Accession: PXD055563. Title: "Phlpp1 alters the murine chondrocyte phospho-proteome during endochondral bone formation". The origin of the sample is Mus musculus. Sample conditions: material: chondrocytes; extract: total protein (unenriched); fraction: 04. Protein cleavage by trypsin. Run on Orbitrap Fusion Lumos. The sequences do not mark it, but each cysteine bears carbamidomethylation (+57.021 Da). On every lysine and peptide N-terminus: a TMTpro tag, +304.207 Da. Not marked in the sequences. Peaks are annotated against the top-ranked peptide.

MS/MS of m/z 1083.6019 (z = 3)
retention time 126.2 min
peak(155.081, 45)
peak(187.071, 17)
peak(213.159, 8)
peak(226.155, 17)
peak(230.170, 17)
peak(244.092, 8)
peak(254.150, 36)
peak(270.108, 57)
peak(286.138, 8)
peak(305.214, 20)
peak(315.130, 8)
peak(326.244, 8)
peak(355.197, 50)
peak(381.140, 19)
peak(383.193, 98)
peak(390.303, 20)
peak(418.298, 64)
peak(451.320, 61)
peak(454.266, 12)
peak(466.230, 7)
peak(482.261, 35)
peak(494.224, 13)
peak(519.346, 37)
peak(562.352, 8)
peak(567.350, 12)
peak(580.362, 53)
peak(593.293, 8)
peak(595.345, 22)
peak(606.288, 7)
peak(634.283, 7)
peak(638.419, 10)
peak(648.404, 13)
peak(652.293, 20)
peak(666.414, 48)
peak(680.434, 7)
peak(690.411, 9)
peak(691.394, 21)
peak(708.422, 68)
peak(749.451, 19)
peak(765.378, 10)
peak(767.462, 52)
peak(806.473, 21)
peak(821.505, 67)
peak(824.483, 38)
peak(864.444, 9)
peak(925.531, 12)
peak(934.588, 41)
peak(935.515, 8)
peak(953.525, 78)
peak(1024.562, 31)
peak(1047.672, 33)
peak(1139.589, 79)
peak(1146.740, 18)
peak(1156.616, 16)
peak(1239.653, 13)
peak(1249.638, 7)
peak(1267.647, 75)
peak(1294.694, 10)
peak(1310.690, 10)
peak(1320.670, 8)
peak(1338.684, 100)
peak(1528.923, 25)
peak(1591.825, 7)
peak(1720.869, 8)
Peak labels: y1 +K = 451.32 | y2 +E = 580.36 | y3 +Q = 708.42 | y4 +L = 821.51 | y5 +L = 934.59 | y6 +L = 1047.67 | y7 +V = 1146.74 | y11 = 1528.92 | b1 +I = 418.30 | b2 +T = 519.35 | b3 +F = 666.41 | b4 +T = 767.46 | b5 +G = 824.48 | b6 +E = 953.53 | b7 +A = 1024.56 | b8 +D = 1139.59 | b9 +Q = 1267.65 | b10 +A = 1338.68 | b13 +PGV = 1591.83 | b14 +E = 1720.87 | y2-H2O = 562.35 | y3-H2O = 690.41 | y3-NH3 = 691.39 | b3-H2O = 648.40 | b4-H2O = 749.45 | b5-H2O = 806.47 | b6-H2O = 935.52 | b9-H2O = 1249.64 | b10-H2O = 1320.67 | a1 = 390.30 | a3 = 638.42 | a6 = 925.53 | a9 = 1239.65 | a10 = 1310.69 | int PG = 155.08 | int GE = 187.07 | int IV = 213.16 | int DQ = 244.09 | int PGV = 254.15 | int PGD = 270.11 | int GVE = 286.14 | int ADQ = 315.13 | int IVL = 326.24 | int PGVE = 383.19 | int PGDIV = 482.26 | int PGDIVL = 595.35 | whole tag = 305.21
Candidate: ITFTGEADQAPGVEPGDIVLLLQEK (prob. 99%)
Formula: C134[13C]14H240N30[15N]4O46 | Theoretical neutral mass: 3247.7837 Da | Error: +0.1 ppm | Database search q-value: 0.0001 | Protein: DnaJ homolog subfamily A member 2 (Dnaja2, Q9QYJ0) | Protein positions: 231-255 | Measured neutral mass: 3247.784 Da